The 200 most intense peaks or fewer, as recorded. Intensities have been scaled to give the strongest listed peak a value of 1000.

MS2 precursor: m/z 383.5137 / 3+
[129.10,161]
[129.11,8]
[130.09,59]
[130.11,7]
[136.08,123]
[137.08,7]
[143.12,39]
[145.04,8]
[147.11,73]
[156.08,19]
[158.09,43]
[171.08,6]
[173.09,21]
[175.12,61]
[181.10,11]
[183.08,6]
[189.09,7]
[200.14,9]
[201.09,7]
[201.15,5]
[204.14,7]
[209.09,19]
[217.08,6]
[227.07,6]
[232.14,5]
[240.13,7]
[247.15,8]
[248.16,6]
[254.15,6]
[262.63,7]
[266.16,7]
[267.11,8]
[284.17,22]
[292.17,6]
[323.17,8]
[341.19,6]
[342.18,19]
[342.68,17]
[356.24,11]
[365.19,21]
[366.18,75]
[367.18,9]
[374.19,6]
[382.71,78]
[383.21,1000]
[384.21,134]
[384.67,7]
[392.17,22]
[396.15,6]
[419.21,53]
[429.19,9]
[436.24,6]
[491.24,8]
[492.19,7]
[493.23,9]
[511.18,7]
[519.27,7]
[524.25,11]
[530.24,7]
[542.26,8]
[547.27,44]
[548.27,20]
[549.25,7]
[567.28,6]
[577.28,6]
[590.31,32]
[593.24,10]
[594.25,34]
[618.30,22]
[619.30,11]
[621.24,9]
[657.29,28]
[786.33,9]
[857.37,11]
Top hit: YKAEDEEHK
Confidence: firm, 99%
Elemental formula: C49H73N13O19
Calculated monoisotopic mass: 1147.5146 Da
Precursor mass error: +4.1 ppm
Matched intensity: 22%
Observed mass: 1147.519 Da
Order taken from the database: none
Fragment matches: y1 = 147.11; y2 = 284.17; y4 = 542.26; y5 = 657.29; y6 = 786.33; y7 = 857.37; y7 2+ = 429.19; y8 2+ = 493.23; b2 = 292.17; y1-H2O = 129.10; y1-NH3 = 130.09; y4-H2O = 524.25; y4-H2O 2+ = 262.63; internal-EEH = 396.15; internal-DEEH = 511.18; imm(Y) = 136.08; y1-H2O iso1 = 130.11; imm(Y) iso1 = 137.08

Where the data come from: The sample was obtained from Arabidopsis thaliana. Soluble proteins from ground 6 DAS seedlings in HEPES buffer, short SDS-PAGE, in-gel trypsin digestion; nanoLC on a 40 cm C18 column, 60 min gradient, Q Exactive HF DDA (top 30). Conditions of this sample: strain: Col-0; genotype: wild type; material: seedlings (cotyledons); treatment: lincomycin; time: 6 days after sowing; extract: soluble protein fraction. Peptides were produced with trypsin as the protease.